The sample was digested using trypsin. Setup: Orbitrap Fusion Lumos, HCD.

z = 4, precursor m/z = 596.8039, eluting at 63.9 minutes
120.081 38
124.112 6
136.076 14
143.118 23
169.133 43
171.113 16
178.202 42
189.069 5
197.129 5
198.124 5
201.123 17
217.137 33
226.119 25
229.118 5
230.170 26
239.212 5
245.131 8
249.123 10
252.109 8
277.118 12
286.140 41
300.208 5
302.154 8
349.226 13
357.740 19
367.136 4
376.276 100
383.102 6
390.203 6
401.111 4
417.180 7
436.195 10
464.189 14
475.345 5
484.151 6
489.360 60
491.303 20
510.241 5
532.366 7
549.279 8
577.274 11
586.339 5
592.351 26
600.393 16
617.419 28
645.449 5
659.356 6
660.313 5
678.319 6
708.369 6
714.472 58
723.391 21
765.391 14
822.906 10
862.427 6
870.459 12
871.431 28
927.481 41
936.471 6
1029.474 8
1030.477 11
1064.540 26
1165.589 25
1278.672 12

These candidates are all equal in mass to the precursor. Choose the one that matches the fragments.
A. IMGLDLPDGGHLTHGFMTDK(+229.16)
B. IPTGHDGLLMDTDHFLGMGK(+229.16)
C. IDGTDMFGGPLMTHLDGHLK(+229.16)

Option A. Matched b and y ions by option: 15 for A, 2 for B and 4 for C.

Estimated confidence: 99%
Fragment matches: 120.081 is F immonium, 217.137 is a2, 230.170 is tag ion, 245.131 is b2, 252.109 is internal-GGH, 286.140 is internal-GLD, 302.154 is b3, 367.136 is internal-DGGH, 376.276 is y1, 417.180 is internal-MGLD, 464.189 is internal-PDGGH, 491.303 is y2, 577.274 is internal-PDGGHL, 592.351 is y3, 708.369 is y10++, 723.391 is y4, 765.391 is y12++, 822.906 is y13++, 862.427 is y14-H2O++, 870.459 is y5, 871.431 is y14++, 927.481 is y6, 1064.540 is y7, 1165.589 is y8, 1278.672 is y9